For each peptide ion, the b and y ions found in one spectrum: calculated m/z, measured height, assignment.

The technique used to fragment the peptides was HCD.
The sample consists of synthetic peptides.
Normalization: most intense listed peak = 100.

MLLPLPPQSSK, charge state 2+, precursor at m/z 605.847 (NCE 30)
* 147.113(1) "y1"
* 245.132(64) "b2"
* 321.177(1) "y3"
* 322.174(12) "y6(2+)"
* 358.216(11) "b3"
* 378.716(1) "y7(2+)"
* 427.243(20) "y8(2+)"
* 449.235(1) "y4"
* 455.269(2) "b4"
* 483.785(11) "y9(2+)"
* 546.288(6) "y5"
* 568.353(1) "b5"
* 643.341(100) "y6"
* 756.425(8) "y7"
* 853.478(78) "y8"
* 966.562(9) "y9"
* 1079.646(1) "y10"

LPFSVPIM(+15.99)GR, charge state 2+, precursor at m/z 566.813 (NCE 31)
* 175.119(18) "y1"
* 211.144(32) "b2"
* 358.213(6) "b3"
* 445.245(5) "b4"
* 510.271(61) "y9(2+)"
* 544.313(7) "b5"
* 589.313(100) "y5"
* 688.381(15) "y6"
* 775.413(40) "y7"
* 922.482(37) "y8"
* 1019.534(5) "y9"

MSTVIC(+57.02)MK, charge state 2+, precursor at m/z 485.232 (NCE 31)
* 147.113(8) "y1"
* 219.080(25) "b2"
* 278.153(16) "y2"
* 320.127(4) "b3"
* 325.672(6) "y5(2+)"
* 438.184(59) "y3"
* 551.268(92) "y4"
* 650.336(47) "y5"
* 692.311(5) "b6"
* 751.384(78) "y6"
* 838.416(100) "y7"

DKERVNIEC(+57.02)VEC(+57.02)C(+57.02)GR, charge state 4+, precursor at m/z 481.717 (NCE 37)
* 175.119(57) "y1"
* 232.140(24) "y2"
* 244.129(4) "b2"
* 276.604(5) "y4(2+)"
* 314.674(3) "b5(2+)"
* 371.696(19) "b6(2+)"
* 392.171(39) "y3"
* 428.238(20) "b7(2+)"
* 492.759(33) "b8(2+)"
* 529.273(4) "b4"
* 552.202(100) "y4"
* 572.774(17) "b9(2+)"
* 628.341(5) "b5"
* 681.244(42) "y5"
* 742.384(26) "b6"
* 855.468(10) "b7"
* 984.511(19) "b8"

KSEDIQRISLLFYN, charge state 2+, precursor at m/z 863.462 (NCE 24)
* 216.134(2) "b2"
* 296.124(11) "y2"
* 345.177(3) "b3"
* 443.193(15) "y3"
* 460.204(11) "b4"
* 556.277(6) "y4"
* 573.288(4) "b5"
* 585.828(12) "b10(2+)"
* 633.864(5) "y10(2+)"
* 642.370(51) "b11(2+)"
* 701.346(2) "b6"
* 715.904(100) "b12(2+)"
* 797.435(76) "b13(2+)"
* 857.448(5) "b7"
* 970.532(10) "b8"
* 1025.578(3) "y8"
* 1057.564(7) "b9"
* 1153.636(5) "y9"
* 1170.648(13) "b10"
* 1266.720(6) "y10"
* 1283.732(17) "b11"
* 1430.800(5) "b12"

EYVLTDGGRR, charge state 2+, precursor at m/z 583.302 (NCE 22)
* 175.119(26) "y1"
* 293.113(18) "b2"
* 331.172(5) "y6(2+)"
* 387.714(7) "y7(2+)"
* 392.182(21) "b3"
* 437.249(16) "y8(2+)"
* 445.263(100) "y4"
* 505.266(15) "b4"
* 518.780(63) "y9(2+)"
* 560.290(15) "y5"
* 661.338(16) "y6"
* 721.340(39) "b6"
* 774.422(9) "y7"
* 991.484(15) "b9"

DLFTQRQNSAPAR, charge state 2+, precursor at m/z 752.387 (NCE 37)
* 175.119(39) "y1"
* 229.118(20) "b2"
* 246.156(3) "y2"
* 343.209(22) "y3"
* 376.187(8) "b3"
* 414.246(11) "y4"
* 450.244(3) "y8(2+)"
* 477.234(4) "b4"
* 501.278(9) "y5"
* 514.273(4) "y9(2+)"
* 545.767(1) "b9(2+)"
* 564.797(5) "y10(2+)"
* 615.321(13) "y6"
* 629.812(4) "b11(2+)"
* 638.331(5) "y11(2+)"
* 694.873(100) "y12(2+)"
* 743.379(38) "y7"
* 761.394(6) "b6"
* 889.453(3) "b7"
* 1003.496(4) "b8"
* 1090.528(7) "b9"
* 1161.565(19) "b10"
* 1258.617(10) "b11"
* 1329.655(5) "b12"

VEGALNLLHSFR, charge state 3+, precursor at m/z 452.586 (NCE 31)
* 175.119(13) "y1"
* 229.118(33) "b2"
* 273.643(10) "y4(2+)"
* 286.140(6) "b3"
* 322.187(9) "y2"
* 330.185(6) "y5(2+)"
* 357.177(3) "b4"
* 386.727(9) "y6(2+)"
* 409.219(44) "y3"
* 443.748(20) "y7(2+)"
* 500.290(21) "y8(2+)"
* 535.809(7) "y9(2+)"
* 546.278(100) "y4"
* 564.320(32) "y10(2+)"
* 584.304(1) "b6"
* 628.841(9) "y11(2+)"
* 659.362(76) "y5"
* 697.388(1) "b7"
* 772.446(35) "y6"
* 886.489(53) "y7"
* 999.573(10) "y8"
* 1070.611(1) "y9"
* 1127.632(1) "y10"